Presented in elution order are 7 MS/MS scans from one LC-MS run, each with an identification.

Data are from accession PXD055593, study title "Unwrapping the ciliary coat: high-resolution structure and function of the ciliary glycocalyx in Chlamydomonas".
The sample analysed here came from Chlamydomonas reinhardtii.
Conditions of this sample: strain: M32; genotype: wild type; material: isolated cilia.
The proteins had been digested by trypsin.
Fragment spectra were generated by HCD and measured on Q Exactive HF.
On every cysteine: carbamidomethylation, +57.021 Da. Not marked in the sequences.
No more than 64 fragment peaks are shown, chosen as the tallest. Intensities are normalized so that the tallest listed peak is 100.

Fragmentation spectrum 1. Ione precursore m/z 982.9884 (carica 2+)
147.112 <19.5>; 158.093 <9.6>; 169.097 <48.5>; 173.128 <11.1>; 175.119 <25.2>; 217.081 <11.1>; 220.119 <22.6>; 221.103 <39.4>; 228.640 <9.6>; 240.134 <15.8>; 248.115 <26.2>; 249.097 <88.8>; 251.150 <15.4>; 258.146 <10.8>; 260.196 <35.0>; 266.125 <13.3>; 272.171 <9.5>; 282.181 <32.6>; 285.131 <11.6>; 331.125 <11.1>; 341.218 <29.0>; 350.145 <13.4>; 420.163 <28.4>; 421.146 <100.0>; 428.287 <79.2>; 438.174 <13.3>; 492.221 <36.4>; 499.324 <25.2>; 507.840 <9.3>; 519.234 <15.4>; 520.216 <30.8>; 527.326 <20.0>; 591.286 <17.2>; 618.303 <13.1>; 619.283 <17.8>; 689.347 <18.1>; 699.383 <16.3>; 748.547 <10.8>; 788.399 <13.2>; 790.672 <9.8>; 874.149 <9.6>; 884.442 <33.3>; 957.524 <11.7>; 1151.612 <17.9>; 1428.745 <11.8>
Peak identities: 147.112 y1+ | 260.196 y2+ | 428.287 y4+ | 499.324 y5+ | 1428.745 y15+ | 266.125 b2+ | 438.174 b4+ | 619.283 b13++ | 248.115 b2-H2O+ | 249.097 b2-NH3+ | 420.163 b4-H2O+ | 421.146 b4-NH3+ | 519.234 b5-H2O+ | 520.216 b5-NH3+ | 618.303 b6-H2O+ | 689.347 b7-H2O+ | 788.399 b8-H2O+ | 169.097 internal AP | 240.134 internal APA | 258.146 internal VTG | 282.181 internal PAL | 331.125 internal TND
Potential peptides:
* QHGDVVAVTGDGTNDAPALK [0.90]
Monoisotopic mass: 1963.9599 Da; Mass error: +1.2 ppm

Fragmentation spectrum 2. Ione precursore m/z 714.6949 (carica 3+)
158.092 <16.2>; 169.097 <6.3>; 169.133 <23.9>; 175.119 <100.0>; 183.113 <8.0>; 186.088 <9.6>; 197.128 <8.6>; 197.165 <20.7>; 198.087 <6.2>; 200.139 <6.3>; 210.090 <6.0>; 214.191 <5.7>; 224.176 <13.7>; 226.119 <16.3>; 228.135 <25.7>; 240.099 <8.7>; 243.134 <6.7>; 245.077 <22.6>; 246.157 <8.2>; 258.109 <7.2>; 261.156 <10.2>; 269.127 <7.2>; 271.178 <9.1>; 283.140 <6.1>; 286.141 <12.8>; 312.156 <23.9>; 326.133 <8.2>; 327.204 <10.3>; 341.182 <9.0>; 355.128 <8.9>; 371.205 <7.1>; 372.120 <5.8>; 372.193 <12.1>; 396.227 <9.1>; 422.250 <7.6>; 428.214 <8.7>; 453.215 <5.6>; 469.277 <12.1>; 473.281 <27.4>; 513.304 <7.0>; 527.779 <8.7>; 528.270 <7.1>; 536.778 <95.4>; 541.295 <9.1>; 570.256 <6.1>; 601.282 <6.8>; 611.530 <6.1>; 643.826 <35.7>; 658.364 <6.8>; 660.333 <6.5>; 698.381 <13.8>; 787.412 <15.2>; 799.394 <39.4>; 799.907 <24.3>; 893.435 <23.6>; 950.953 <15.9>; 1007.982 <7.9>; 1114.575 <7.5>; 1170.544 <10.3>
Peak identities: 175.119 y1+ | 246.157 y2+ | 658.364 y6+ | 787.412 y7+ | 536.778 y9++ | 643.826 y11++ | 799.394 y14++ | 893.435 y16++ | 950.953 y17++ | 371.205 b7++ | 158.092 y1-NH3+ | 527.779 y9-H2O++ | 528.270 y9-NH3++ | 1170.544 y10-NH3+ | 224.176 b2-H2O+ | 396.227 b4-H2O+ | 214.191 a2+ | 169.133 internal PV-CO | 186.088 internal AN | 197.128 internal PV | 240.099 internal EQ-H2O | 245.077 internal DE | 258.109 internal EQ | 286.141 internal LDG | 312.156 internal PVD
Potential peptides:
* KLDGMPVDVDEREQANVAR [0.99]
Monoisotopic mass: 2141.0535 Da; Mass error: +4.4 ppm

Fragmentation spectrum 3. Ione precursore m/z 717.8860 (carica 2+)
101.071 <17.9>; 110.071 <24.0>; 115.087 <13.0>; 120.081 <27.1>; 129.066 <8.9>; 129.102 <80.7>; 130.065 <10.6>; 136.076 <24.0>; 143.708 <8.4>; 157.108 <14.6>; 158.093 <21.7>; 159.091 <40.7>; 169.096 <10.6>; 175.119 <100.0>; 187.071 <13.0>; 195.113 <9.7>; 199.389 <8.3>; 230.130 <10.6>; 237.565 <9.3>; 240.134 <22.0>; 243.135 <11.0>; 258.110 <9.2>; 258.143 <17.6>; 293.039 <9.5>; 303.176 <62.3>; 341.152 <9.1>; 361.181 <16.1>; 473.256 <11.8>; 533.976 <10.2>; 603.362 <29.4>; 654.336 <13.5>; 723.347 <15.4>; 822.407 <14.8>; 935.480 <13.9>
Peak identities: 175.119 y1+ | 303.176 y2+ | 723.347 y6+ | 822.407 y7+ | 935.480 y8+ | 258.143 b2+ | 157.108 y1-H2O+ | 158.093 y1-NH3+ | 240.134 b2-H2O+ | 243.135 internal EL | 101.071 immonium Q | 136.076 immonium Y
Potential peptides:
* EKELLVAAYDQR [0.95]
Monoisotopic mass: 1433.7514 Da; Mass error: +4.2 ppm

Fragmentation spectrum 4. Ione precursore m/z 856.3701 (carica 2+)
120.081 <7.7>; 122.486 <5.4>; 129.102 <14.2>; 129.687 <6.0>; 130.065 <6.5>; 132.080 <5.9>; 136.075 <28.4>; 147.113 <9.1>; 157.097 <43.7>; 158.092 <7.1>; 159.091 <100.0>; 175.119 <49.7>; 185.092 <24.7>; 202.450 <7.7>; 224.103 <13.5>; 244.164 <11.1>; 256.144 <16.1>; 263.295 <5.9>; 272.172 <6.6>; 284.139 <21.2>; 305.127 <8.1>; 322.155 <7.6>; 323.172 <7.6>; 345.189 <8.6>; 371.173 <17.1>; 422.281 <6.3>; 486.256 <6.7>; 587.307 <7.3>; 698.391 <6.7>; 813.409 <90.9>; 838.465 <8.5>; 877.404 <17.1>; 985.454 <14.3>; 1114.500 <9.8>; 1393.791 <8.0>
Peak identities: 175.119 y1+ | 322.155 y2+ | 877.404 y7+ | 185.092 b2+ | 371.173 b3+ | 158.092 y1-NH3+ | 305.127 y2-NH3+ | 345.189 y3-CH4SO+ | 813.409 y7-CH4SO+ | 985.454 y9-CH4SO+ | 1114.500 y10-CH4SO+ | 157.097 a2+ | 256.144 internal PW-CO | 284.139 internal PW | 136.075 immonium Y | 159.091 immonium W
Potential peptides:
* SPWYEGDPELESM(+15.99)R [0.90]
Monoisotopic mass: 1710.7196 Da; Mass error: +3.6 ppm

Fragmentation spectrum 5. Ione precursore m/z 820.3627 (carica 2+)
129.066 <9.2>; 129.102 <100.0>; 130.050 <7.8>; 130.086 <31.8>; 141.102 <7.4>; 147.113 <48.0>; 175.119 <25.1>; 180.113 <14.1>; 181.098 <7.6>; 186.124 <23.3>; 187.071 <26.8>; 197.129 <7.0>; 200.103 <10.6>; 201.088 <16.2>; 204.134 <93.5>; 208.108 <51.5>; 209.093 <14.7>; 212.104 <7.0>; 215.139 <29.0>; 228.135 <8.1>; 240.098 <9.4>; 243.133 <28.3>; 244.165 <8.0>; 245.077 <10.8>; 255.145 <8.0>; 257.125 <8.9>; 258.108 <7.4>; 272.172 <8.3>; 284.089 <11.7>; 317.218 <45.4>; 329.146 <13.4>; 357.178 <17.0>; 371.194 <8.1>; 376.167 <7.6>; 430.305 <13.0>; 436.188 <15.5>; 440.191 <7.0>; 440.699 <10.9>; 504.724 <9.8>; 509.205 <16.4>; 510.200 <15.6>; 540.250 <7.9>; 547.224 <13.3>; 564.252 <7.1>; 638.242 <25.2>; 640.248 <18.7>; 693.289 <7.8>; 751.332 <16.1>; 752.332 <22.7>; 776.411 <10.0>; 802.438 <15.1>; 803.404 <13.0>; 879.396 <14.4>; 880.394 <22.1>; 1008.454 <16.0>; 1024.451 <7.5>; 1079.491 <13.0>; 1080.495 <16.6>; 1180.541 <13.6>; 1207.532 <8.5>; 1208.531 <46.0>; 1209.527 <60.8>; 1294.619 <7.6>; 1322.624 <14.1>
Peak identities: 147.113 y1+ | 436.188 y3+ | 564.252 y4+ | 693.289 y5+ | 1024.451 y8+ | 243.133 b2+ | 357.178 b3+ | 129.102 y1-H2O+ | 130.086 y1-NH3+ | 547.224 y4-NH3+ | 215.139 a2+
Potential peptides:
* LENMQSMLEQCEK [0.99]
Monoisotopic mass: 1638.7052 Da; Mass error: +3.5 ppm

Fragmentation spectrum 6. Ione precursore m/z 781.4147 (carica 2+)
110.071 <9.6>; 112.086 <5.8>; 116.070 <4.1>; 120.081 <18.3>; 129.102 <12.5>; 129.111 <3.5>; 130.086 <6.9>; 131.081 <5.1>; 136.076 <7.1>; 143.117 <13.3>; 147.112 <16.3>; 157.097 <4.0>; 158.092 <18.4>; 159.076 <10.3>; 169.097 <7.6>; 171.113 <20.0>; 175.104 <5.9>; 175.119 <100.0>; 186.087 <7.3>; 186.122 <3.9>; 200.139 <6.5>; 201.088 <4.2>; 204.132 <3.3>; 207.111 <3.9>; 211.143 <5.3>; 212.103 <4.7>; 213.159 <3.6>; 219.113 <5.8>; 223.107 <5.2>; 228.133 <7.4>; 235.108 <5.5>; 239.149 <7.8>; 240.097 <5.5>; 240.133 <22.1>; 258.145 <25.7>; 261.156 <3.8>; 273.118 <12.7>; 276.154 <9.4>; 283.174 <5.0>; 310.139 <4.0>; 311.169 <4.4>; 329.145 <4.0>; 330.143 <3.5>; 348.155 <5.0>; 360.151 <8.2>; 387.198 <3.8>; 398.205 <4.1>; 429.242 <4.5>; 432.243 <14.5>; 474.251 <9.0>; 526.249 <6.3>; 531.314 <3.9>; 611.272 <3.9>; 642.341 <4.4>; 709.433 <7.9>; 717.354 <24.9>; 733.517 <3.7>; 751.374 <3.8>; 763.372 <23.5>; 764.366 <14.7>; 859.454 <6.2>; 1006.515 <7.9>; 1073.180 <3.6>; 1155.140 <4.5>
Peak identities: 147.112 y1+ | 276.154 y2+ | 432.243 y4+ | 531.314 y5+ | 859.454 y8+ | 1006.515 y9+ | 171.113 b2+ | 258.145 b3+ | 129.102 y1-H2O+ | 130.086 y1-NH3+ | 642.341 y6-NH3+ | 240.133 b3-H2O+ | 311.169 b4-H2O+ | 143.117 a2+ | 273.118 internal SAN | 329.145 internal AEQ | 330.143 internal FAE-H2O | 348.155 internal FAE | 120.081 immonium F
Potential peptides:
* VASANIFAEQVGVEK [0.99]
Monoisotopic mass: 1560.8148 Da; Mass error: +0.0 ppm

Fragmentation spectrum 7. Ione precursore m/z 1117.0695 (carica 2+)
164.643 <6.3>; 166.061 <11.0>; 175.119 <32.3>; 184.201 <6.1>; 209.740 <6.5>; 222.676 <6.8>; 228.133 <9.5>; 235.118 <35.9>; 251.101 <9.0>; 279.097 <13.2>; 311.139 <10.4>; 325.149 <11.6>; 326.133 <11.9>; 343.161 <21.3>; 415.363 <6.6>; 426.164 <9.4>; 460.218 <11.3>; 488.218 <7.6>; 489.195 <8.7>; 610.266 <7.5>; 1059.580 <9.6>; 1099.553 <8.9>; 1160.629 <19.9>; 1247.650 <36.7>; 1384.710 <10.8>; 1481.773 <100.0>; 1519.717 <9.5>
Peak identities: 175.119 y1+ | 1059.580 y11+ | 1160.629 y12+ | 1247.650 y13+ | 1384.710 y14+ | 1481.773 y15+ | 228.133 b2+ | 343.161 b3+ | 325.149 b3-H2O+ | 326.133 b3-NH3+ | 488.218 b4-H2O+ | 489.195 b4-NH3+ | 235.118 internal PH | 251.101 internal DY-CO | 279.097 internal DY | 311.139 internal YF | 426.164 internal DYF
Potential peptides:
* QVDYFVPHSTGGPSTLSLTAR [0.90]
Monoisotopic mass: 2232.1175 Da; Mass error: +3.1 ppm